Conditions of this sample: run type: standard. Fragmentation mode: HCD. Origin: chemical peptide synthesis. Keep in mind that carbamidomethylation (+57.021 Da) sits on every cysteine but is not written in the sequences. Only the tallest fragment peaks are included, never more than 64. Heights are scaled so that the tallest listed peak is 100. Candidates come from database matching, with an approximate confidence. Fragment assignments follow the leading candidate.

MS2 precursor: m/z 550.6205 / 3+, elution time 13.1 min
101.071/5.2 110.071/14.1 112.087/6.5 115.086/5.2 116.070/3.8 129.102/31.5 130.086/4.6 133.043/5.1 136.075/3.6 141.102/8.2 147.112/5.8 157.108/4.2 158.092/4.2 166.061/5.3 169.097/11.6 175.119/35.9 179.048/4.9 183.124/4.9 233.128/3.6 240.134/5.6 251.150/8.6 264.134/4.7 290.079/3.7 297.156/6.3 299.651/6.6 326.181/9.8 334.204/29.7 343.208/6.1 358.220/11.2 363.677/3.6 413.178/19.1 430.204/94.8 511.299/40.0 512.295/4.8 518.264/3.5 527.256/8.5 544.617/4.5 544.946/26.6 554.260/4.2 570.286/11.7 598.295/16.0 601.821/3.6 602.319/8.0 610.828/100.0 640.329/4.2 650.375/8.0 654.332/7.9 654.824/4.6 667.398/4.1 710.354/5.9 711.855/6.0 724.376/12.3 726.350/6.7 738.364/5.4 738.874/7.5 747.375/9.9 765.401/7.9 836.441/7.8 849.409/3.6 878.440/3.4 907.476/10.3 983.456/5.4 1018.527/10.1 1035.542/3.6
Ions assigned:
Q immonium: 101.071
R-NH3 immonium: 112.087
internal-PA-CO: 141.102
y1-H2O: 157.108
b3^2: 158.092
internal-PA: 169.097
y1: 175.119
internal-APA: 240.134
b5^2: 264.134
internal-PAQ: 297.156
b6^2: 299.651
y3-NH3: 326.181
y6^2: 334.204
y3: 343.208
b7^2: 363.677
b4-NH3: 413.178
b4: 430.204
y5: 511.299
y10-NH3^2: 518.264
b5: 527.256
p-H2O^3: 544.617
p-NH3^3: 544.946
internal-PAQAAD: 554.260
b11^2: 570.286
b6: 598.295
y12-H2O^2: 601.821
y12-NH3^2: 602.319
y12^2: 610.828
y6-NH3: 650.375
b13^2: 654.332
y6: 667.398
y14^2: 711.855
b7: 726.350
b15^2: 738.364
y15^2: 747.375
y7-NH3: 765.401
y8-NH3: 836.441
y9-NH3: 907.476
b10: 983.456
y10-NH3: 1035.542
Possible sequences:
1) RASDPAQAADRPAPAR (secure)
Chemical formula: C67H112N26O23
Monoisotopic mass: 1648.8394 Da
Backbone bonds with an ion: 11 of 15
Measured neutral mass: 1648.840 Da